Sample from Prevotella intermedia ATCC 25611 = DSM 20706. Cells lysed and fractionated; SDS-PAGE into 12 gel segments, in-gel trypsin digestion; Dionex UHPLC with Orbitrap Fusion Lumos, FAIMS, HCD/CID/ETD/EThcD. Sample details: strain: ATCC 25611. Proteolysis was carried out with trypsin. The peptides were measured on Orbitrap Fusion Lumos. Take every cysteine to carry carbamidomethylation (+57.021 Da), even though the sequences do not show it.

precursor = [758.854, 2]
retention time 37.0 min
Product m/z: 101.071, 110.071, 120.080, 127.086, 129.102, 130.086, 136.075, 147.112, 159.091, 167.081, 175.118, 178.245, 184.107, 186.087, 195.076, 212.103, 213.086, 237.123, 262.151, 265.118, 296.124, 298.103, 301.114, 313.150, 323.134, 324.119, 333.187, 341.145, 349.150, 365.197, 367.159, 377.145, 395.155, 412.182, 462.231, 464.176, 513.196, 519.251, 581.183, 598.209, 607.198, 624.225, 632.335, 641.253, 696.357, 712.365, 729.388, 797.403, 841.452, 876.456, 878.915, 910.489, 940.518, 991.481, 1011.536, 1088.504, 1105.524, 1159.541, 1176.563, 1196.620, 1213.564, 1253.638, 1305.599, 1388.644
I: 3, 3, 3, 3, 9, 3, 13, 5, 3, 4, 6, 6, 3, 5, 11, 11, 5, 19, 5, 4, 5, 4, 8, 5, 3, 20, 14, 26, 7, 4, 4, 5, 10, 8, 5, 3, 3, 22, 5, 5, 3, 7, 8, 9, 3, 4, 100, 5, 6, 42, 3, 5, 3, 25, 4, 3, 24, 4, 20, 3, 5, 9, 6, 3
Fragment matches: {"y1 +R": 175.118, "y2 +S": 262.151, "y3 +A": 333.187, "y4 +E": 462.231, "y5 +G": 519.251, "y6 +I": 632.335, "y7 +P": 729.388, "y7^2+": 365.197, "y8 +F": 876.456, "y9 +D": 991.481, "y10 +N": 1105.524, "y11 +A": 1176.563, "y12 +E": 1305.599, "b2 +(+26)-QG": 212.103, "b3 +E": 341.145, "b4 +A": 412.182, "b6 +ND": 641.253, "y7-NH3": 712.365, "y10-NH3": 1088.504, "y11-NH3": 1159.541, "b2-NH3": 195.076, "b3-H2O": 323.134, "b3-NH3": 324.119, "b4-NH3": 395.155, "b6-NH3": 624.225, "a1": 127.086, "a2": 184.107, "a3": 313.150, "int AN": 186.087, "int AND": 301.114, "int NDF": 377.145, "imm. Q": 101.071, "imm. F": 120.080}
Suggested sequence: (+26)-QGEANDFPIGEASR, probability 65%